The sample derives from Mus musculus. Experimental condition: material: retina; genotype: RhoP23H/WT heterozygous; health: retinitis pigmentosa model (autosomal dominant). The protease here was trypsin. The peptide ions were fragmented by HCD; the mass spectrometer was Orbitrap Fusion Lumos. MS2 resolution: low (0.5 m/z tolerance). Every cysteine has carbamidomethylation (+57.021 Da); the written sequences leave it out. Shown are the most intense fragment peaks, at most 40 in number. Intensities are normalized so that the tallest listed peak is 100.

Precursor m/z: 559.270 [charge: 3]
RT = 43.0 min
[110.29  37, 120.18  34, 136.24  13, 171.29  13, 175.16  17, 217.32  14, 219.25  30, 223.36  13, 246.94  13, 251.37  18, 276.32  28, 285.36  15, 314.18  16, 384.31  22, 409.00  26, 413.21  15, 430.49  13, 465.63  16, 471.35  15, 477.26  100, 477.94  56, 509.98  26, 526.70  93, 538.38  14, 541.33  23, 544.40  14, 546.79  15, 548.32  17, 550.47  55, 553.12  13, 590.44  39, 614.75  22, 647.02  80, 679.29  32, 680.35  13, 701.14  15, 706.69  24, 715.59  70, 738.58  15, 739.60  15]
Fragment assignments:
| m/z | ion |
|---|---|
| 477.26 | y11^3 |
| 526.70 | y12^3 |
| 647.02 | y10^2 |
| 715.59 | y11^2 |
| 590.44 | y9^2 |
| 110.29 | imm(H) |
| 120.18 | imm(F) |
| 679.29 | y5 |
| 219.25 | a2 |
| 276.32 | y2 |
| 409.00 | y6^2 |
| 384.31 | b3 |
| 175.16 | y1 |
| 465.63 | y7^2 |
| 546.79 | y8^2 |
| 701.14 | b11^2 |
| 680.35 | y5+i |
| 136.24 | imm(Y) |
ID: VFHLSYLHNCETR
ID confidence: 99%
Not ruled out: none
Chemical formula: C74H110N22O21S
Theoretical neutral mass: 1674.7937 Da
Backbone bonds with an ion: 10 of 12
From protein: Rod cGMP-specific 3',5'-cyclic phosphodiesterase subunit alpha (Pde6a, P27664)
Protein's organism: Mus musculus
Neutral mass: 1674.788 Da
Residues the ladder does not order: N9-E11